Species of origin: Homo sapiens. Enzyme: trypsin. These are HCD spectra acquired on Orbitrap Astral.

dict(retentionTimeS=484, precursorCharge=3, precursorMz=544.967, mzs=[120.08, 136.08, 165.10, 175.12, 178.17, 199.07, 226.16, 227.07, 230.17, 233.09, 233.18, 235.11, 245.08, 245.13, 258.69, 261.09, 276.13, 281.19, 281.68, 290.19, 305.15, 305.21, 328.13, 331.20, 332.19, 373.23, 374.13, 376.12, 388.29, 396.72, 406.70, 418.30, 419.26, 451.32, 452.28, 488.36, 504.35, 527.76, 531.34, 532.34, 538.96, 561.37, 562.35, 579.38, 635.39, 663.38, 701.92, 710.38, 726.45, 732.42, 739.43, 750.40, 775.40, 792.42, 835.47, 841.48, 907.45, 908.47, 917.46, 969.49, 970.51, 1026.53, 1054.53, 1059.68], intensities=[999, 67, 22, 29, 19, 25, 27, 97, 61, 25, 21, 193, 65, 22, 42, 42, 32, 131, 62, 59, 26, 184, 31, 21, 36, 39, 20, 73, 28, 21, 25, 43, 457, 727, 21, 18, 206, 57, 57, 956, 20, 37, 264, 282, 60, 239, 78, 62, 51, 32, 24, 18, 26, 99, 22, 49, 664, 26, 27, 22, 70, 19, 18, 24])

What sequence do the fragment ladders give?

For precursor m/z 544.967 and charge 3+: neutral mass 1631.879 Da.

With water plus a proton (19.018) as the starting point, the y ladder from the C-terminus reads:
y1 451.32: +432.30 = K(+304.21)
y2 579.38: +128.06 = Q
y3 726.45: +147.07 = F
y4 841.48: +115.03 = D
y5 970.51: +129.03 = E
From the last y ion up to MH+: 662.38 = a stretch that the mass alone does not identify

Take a proton (1.007) as the start and read the b series from the N-terminus:
b1 419.26: +418.25 = N with the terminal +304.21
b2 532.34: +113.08 = L/I
b3 663.38: +131.04 = M
b4 792.42: +129.04 = E
b5 907.45: +115.03 = D
MH+ less water exceeds the last b ion by 707.43, corresponding to a stretch that the mass alone does not identify

Match = (tmtpro)-NLMEDFQK(tmtpro), mass (calc.) = 1631.884 Da. Telling L from I takes more than these masses.

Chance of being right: 0.99
Identified fragments: 451.32 -> y1, 226.16 -> y1++, 579.38 -> y2, 290.19 -> y2++, 726.45 -> y3, 841.48 -> y4, 970.51 -> y5, 419.26 -> b1, 532.34 -> b2, 663.38 -> b3, 792.42 -> b4, 907.45 -> b5, 561.37 -> y2-H2O, 562.35 -> y2-NH3, 281.68 -> y2-NH3++, 775.40 -> b4-NH3, 504.35 -> a2, 635.39 -> a3, 538.96 -> precursor-H2O+++, 227.07 -> internal ED-H2O, 233.09 -> internal ME-CO, 245.08 -> internal ED, 245.13 -> internal LM, 261.09 -> internal ME, 276.13 -> internal FQ, 120.08 -> immonium F, 305.21 -> cleaved tag